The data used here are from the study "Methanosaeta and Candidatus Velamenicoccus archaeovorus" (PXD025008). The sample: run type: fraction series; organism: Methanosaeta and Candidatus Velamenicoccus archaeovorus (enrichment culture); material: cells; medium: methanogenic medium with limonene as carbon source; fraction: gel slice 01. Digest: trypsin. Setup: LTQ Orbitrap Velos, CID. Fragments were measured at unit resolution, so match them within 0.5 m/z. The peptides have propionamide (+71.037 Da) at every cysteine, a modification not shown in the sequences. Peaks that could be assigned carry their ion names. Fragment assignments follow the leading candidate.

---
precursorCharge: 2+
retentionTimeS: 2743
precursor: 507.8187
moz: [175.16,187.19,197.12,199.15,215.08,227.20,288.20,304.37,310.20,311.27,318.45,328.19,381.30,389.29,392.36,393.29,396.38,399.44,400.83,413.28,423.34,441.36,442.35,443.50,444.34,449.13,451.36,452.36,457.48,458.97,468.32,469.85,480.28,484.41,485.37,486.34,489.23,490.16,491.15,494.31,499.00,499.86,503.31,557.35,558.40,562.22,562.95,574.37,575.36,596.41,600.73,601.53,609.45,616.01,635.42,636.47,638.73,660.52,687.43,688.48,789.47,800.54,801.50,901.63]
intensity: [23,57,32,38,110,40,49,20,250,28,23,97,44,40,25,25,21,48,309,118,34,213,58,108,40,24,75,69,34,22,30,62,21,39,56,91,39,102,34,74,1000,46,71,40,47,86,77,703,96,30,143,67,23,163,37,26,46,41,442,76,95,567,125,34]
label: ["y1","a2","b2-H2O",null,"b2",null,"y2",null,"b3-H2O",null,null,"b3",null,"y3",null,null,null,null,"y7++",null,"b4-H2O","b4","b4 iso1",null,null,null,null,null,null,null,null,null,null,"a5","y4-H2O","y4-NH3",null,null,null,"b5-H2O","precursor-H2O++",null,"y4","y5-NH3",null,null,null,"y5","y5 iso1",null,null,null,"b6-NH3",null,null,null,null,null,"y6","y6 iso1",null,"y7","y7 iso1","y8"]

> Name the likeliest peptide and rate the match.
LTLLANTLR, confident, 99%

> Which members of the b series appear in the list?
b2, b3 and b4.